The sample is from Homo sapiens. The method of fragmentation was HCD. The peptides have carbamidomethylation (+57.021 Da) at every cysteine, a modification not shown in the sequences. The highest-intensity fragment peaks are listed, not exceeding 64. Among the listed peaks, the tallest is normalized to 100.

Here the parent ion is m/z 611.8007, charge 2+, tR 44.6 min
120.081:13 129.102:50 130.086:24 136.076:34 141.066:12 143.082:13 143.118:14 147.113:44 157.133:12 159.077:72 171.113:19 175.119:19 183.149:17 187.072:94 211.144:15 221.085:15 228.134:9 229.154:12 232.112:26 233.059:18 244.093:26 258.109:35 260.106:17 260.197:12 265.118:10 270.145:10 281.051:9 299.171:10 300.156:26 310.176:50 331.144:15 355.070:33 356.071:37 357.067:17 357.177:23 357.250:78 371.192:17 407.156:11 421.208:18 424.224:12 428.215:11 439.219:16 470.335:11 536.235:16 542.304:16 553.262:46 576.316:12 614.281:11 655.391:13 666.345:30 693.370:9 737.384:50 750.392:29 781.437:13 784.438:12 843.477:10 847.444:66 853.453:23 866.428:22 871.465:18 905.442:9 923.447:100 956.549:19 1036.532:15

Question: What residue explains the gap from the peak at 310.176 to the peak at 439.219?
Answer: That is a gap of 129.043, so it matches glutamate (E) (residue mass 129.043).

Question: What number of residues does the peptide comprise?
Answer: A total of 11 residues.

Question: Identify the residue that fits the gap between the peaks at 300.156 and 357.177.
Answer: With a residue mass of 57.021, glycine (G) matches the gap of 57.021.

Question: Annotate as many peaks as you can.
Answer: y1 +K at 147.113 | y2 +Y at 310.176 | y3 +E at 439.219 | y4 +N at 553.262 | y5 +I at 666.345 | y6 +A at 737.384 | y7 +E at 866.428 | y8 +G at 923.447 | y9 +L at 1036.532 | b2 +DA at 187.072 | b3 +L at 300.156 | b4 +G at 357.177 | y1-18 at 129.102 | y1-17 at 130.086 | y3-18 at 421.208 | y4-17 at 536.235 | y8-18 at 905.442 | a2 at 159.077 | internal LG-28 at 143.118 | internal LG at 171.113 | internal IN at 228.134 | internal NE at 244.093 | internal GEA at 258.109 | internal AIN at 299.171 | internal ALGE at 371.192 | internal NEY at 407.156 | internal EAIN at 428.215 | immonium Y at 136.076

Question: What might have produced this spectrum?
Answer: {"DALGEAINEYK": "99%"}

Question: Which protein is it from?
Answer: ATP-binding cassette sub-family F member 1 (ABCF1, Q8NE71), residues 779 to 789.